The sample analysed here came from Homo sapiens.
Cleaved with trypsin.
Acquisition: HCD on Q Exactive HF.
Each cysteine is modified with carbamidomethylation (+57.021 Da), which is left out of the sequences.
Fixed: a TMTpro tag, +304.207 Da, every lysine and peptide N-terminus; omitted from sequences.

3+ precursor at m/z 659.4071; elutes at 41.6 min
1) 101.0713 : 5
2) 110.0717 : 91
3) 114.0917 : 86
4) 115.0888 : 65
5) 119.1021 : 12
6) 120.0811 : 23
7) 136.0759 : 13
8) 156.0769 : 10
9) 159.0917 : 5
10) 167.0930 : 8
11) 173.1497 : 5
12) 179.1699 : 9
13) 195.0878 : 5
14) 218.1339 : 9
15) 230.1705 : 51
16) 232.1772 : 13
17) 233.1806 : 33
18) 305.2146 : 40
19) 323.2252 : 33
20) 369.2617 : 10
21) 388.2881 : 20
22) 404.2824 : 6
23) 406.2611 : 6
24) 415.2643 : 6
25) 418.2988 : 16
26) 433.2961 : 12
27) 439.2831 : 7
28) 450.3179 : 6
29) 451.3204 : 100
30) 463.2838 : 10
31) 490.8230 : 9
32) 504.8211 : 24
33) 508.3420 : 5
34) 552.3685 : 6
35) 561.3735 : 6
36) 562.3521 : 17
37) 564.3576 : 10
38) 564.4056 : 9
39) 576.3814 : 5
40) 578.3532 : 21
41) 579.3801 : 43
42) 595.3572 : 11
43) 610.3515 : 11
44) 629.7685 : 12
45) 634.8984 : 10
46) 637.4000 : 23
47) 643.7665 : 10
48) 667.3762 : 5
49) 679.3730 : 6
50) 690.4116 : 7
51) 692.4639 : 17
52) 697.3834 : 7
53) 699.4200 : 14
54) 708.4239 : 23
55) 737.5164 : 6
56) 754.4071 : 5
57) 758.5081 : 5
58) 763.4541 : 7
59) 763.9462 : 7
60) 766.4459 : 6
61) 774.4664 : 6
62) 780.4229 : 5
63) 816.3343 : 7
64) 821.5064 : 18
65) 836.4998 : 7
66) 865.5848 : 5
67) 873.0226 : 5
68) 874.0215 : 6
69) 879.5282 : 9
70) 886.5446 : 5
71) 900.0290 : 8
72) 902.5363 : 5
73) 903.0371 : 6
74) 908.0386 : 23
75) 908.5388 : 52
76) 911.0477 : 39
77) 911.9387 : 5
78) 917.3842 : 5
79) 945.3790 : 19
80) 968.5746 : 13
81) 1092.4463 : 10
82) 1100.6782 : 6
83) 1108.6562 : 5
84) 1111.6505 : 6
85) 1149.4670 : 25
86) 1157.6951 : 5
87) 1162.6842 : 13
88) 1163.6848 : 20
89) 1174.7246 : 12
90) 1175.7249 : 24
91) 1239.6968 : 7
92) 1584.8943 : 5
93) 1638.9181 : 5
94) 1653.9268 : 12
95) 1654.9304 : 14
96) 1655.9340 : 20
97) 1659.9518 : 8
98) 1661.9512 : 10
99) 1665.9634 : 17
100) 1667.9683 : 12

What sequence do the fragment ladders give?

Converting the precursor at m/z 659.4071 (3+) to neutral mass gives 1975.199 Da.

y series from the C-terminal end, starting value H2O + H+ (19.018):
y1 451.3204: +432.3026 = K(+304.21)
y2 579.3801: +128.0597 = Q
y3 708.4239: +129.0438 = E
y4 821.5064: +113.0825 = L/I
y5 968.5746: +147.0682 = F
y7 1239.6968: +271.1222 = possibly D + R (order not shown)
The last y ion falls 736.51 short of MH+, which corresponds to K(+304.21) with the terminal +304.21

b series, read from the N-terminus, starting from a proton (1.007):
b1 737.5164: +736.5091 = K(+304.21) with the terminal +304.21
b2 865.5848: +128.0684 = Q

Between the cleavages of b 865.5848 and y 968.5746, by the precursor mass: 143.05 = E(+14.02)

Peptide: KQE[+14.0157]FLEQK | calculated mass: 1975.192 Da. Caveat: nothing in these steps tells L from I.

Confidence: probable
Ion assignments: immonium Q (101.0713) | immonium F (120.0811) | whole tag (305.2146) | b1++ (369.2617) | b2++ (433.2961) | y1 (451.3204) | b3++ (504.8211) | y2-H2O (561.3735) | y2-NH3 (562.3521) | b4++ (578.3532) | y2 (579.3801) | b5++ (634.8984) | y3-H2O (690.4116) | b6++ (699.4200) | y3 (708.4239) | b1 (737.5164) | b7++ (763.4541) | y4 (821.5064) | b2 (865.5848) | y5 (968.5746) | y7 (1239.6968)